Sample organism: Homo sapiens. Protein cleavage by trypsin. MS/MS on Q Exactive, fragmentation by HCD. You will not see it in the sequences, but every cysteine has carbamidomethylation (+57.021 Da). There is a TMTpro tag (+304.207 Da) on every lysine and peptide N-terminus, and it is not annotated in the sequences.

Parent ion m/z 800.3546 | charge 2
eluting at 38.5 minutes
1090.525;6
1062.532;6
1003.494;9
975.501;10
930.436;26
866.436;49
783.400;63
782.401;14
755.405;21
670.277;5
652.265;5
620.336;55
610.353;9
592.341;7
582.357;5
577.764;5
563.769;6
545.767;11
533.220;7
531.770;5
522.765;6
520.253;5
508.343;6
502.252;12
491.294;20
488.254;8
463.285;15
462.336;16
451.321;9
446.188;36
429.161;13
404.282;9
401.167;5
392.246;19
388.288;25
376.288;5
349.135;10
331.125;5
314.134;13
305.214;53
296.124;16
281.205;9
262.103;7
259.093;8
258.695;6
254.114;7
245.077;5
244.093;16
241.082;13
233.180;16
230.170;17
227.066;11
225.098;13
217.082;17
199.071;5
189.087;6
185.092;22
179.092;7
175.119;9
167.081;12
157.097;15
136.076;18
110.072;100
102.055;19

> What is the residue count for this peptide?
The peptide is 10 residues long.

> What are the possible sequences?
{"WEYM(+15.99)HSPSEN": "confident, 99%"}

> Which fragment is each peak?
110.07  Imm-H
783.40  b3+
620.34  b2+
305.21  tag ion
866.44  b4-CH4SO+
446.19  y4+
930.44  b4+
185.09  internal SP
755.41  a3+
491.29  b1+
102.06  Imm-E
136.08  Imm-Y
217.08  internal SE
296.12  internal PSE-H2O
244.09  y2-H2O+
157.10  internal SP-CO
314.13  internal PSE
225.10  internal HS
429.16  y4-NH3+
167.08  internal SP-H2O
349.14  y3+
1003.49  b5-CH4SO+
592.34  a2+
533.22  y5+
262.10  y2+
189.09  internal SE-CO
1090.53  b6-CH4SO+
199.07  internal SE-H2O
331.13  y3-H2O+
652.27  y6-H2O+
670.28  y6+
577.76  b6++
245.08  y2-NH3+
401.17  internal SPSE

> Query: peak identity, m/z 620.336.
The ion b2+ gives the peak at m/z 620.336; it corresponds to the first 2 residues (WE), charge 1+.